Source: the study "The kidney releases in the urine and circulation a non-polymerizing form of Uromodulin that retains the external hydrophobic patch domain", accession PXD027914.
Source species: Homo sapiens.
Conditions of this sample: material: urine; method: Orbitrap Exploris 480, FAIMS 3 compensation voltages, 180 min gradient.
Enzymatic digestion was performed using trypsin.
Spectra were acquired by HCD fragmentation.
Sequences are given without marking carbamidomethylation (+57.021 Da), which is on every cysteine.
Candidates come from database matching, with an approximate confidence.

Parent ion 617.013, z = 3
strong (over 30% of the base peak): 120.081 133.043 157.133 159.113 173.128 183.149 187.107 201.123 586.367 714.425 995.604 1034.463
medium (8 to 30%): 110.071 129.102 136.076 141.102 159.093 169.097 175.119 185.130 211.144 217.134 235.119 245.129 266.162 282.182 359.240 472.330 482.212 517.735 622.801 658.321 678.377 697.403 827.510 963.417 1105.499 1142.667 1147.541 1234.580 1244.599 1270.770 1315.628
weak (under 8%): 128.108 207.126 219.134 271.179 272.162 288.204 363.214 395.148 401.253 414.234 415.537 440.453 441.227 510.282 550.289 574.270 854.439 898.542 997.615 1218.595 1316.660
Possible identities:
1. ALCPHKFPAIQNLALR	99%
Explained intensity: 42%
Cleavages seen: 12 of 15
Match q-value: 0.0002
Taxon: Homo sapiens
Peptide ends: one end was not made by the enzyme
Residues the ladder does not order: A1-L2, C3-H5
Peak assignments:
120.081  imm(F)
133.043  imm(C(cam))
714.425  y6
157.133  a2
586.367  y5
995.604  y9
175.119  y1
282.182  PAI internal
1142.667  y10
110.071  imm(H)
185.130  b2
697.403  y6-17
359.240  y3
1270.770  y11
827.510  y7
472.330  y4
678.377  PHKFPA internal
898.542  y8
510.282  PHKF internal
854.439  b7
363.214  PHK internal
271.179  y2-17
288.204  y2
395.148  CPH internal